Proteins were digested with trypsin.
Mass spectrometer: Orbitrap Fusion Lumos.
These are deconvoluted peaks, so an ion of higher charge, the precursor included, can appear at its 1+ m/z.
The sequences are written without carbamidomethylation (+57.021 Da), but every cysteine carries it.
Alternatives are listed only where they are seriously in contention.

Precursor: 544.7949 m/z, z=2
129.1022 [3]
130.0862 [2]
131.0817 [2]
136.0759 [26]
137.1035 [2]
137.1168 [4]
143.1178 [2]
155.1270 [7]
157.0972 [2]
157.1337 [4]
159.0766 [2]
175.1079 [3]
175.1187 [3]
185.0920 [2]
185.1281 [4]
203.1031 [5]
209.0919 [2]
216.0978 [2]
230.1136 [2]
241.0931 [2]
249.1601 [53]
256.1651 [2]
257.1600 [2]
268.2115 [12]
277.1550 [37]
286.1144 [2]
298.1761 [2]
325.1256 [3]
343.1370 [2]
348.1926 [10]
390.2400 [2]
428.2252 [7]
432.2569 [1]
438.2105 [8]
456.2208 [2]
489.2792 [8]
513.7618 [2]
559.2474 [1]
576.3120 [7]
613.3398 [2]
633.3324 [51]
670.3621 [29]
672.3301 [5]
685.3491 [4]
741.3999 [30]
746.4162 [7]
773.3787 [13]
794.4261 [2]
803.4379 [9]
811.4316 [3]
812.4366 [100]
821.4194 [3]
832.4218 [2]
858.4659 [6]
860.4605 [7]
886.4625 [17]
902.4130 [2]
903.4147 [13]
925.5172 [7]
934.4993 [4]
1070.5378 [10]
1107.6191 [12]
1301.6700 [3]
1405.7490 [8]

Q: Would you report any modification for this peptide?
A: Yes. To be listed: a heavy SILAC label on K11.

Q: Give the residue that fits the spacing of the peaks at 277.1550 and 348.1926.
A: The two peaks differ by 71.0376; this matches alanine (A), residue mass 71.0371.

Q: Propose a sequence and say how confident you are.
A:
#1 YLAAGSSNAVK(+8.01) | 99%

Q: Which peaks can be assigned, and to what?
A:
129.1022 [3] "?"
130.0862 [2] "?"
131.0817 [2] "?"
136.0759 [26] "imm. Y"
137.1035 [2] "?"
137.1168 [4] "y1-H2O"
143.1178 [2] "?"
155.1270 [7] "y1"
157.0972 [2] "?"
157.1337 [4] "int(LA-CO)"
159.0766 [2] "?"
175.1079 [3] "?"
175.1187 [3] "?"
185.0920 [2] "?"
185.1281 [4] "int(LA)"
203.1031 [5] "?"
209.0919 [2] "?"
216.0978 [2] "int(AGS)"
230.1136 [2] "?"
241.0931 [2] "?"
249.1601 [53] "a2"
256.1651 [2] "int(LAA)"
257.1600 [2] "?"
268.2115 [12] "?"
277.1550 [37] "b2"
286.1144 [2] "?"
298.1761 [2] "?"
325.1256 [3] "?"
343.1370 [2] "?"
348.1926 [10] "b3"
390.2400 [2] "?"
428.2252 [7] "?"
432.2569 [1] "?"
438.2105 [8] "?"
456.2208 [2] "?"
489.2792 [8] "?"
513.7618 [2] "?"
559.2474 [1] "?"
576.3120 [7] "?"
613.3398 [2] "y6"
633.3324 [51] "?"
670.3621 [29] "y7"
672.3301 [5] "?"
685.3491 [4] "?"
741.3999 [30] "y8"
746.4162 [7] "?"
773.3787 [13] "?"
794.4261 [2] "y9-H2O"
803.4379 [9] "?"
811.4316 [3] "?"
812.4366 [100] "y9"
821.4194 [3] "?"
832.4218 [2] "?"
858.4659 [6] "?"
860.4605 [7] "?"
886.4625 [17] "?"
902.4130 [2] "?"
903.4147 [13] "?"
925.5172 [7] "y10"
934.4993 [4] "?"
1070.5378 [10] "?"
1107.6191 [12] "?"
1301.6700 [3] "?"
1405.7490 [8] "?"

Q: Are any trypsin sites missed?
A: Missed sites: 0.

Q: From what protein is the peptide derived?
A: Rab-like protein 3 (RABL3, Q5HYI8), residues 185 to 195.

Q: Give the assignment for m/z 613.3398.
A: The identity of the m/z 613.3398 peak is y6: the last 6 residues (SSNAVK), charge 1+.